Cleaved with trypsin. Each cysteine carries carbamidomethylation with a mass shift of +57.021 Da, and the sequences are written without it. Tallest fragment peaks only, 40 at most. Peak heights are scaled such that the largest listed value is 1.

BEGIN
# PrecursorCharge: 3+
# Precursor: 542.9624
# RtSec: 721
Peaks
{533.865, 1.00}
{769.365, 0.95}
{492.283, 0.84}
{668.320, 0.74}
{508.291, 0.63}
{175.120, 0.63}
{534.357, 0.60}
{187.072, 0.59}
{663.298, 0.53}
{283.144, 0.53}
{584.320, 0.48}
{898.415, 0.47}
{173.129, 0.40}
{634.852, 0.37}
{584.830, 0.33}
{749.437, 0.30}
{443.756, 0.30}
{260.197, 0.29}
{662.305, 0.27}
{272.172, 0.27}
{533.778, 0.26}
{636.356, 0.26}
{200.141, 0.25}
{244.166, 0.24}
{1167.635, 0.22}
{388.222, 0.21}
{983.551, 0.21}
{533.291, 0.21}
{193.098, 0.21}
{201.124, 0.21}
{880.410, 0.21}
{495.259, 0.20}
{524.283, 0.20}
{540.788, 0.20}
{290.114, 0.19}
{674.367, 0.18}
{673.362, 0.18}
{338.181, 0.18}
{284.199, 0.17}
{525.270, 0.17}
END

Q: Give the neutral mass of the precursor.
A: From (m/z − 1.00728) × 3 we get 1625.865 Da.

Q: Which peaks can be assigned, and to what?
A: y1 +R (175.120), y2 +P (272.172), y4 +HV (508.291), y5 +Q (636.356), y6 +I (749.437), y7^2 +H (443.756), y8 +P (983.551), y8^2 (492.283), y10 +PS (1167.635), y10^2 (584.320), y11^2 +T (634.852)

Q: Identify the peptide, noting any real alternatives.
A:
* ASSLTPSPHIQHVPR [high, 99%]

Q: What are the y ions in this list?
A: y1, y2, y4, y5, y6, y7, y8, y10 and y11.

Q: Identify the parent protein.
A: Extensin-like (LOC123393527, A0A8U0SFL6, Mustela putorius), residues 68 to 82.

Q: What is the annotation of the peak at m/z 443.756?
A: That's y7^2 at m/z 443.756, in other words the last 7 residues (HIQHVPR), charge 2+.